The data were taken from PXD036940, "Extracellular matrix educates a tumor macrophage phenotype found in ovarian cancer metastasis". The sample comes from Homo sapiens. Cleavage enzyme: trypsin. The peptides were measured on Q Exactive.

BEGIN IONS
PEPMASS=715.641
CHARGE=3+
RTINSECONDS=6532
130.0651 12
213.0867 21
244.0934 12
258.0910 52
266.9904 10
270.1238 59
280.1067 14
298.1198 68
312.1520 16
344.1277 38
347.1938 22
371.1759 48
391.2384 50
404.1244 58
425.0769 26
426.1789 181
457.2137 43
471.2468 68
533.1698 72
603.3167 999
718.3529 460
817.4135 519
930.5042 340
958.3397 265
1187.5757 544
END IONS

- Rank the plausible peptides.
  (pyro)-QWQC(cam)DQEPC(cam)LVDPDMIK (prob. 99%)

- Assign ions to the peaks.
  int(DP) at 213.0867, int(DQ) at 244.0934, int(PC(cam)) at 258.0910, a2 at 270.1238, b2-18 at 280.1067, b2 at 298.1198, int(PDM) at 344.1277, int(PC(cam)L) at 371.1759, y3 at 391.2384, int(QC(cam)D) at 404.1244, b3 at 426.1789, int(PDMI) at 457.2137, int(C(cam)DQE) at 533.1698, y5 at 603.3167, y6 at 718.3529, y7 at 817.4135, y8 at 930.5042, b7 at 958.3397, y10 at 1187.5757

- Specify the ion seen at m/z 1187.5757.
  The identity of the m/z 1187.5757 peak is y10: the last 10 residues (PCLVDPDMIK), charge 1+.

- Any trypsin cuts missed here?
  None were missed.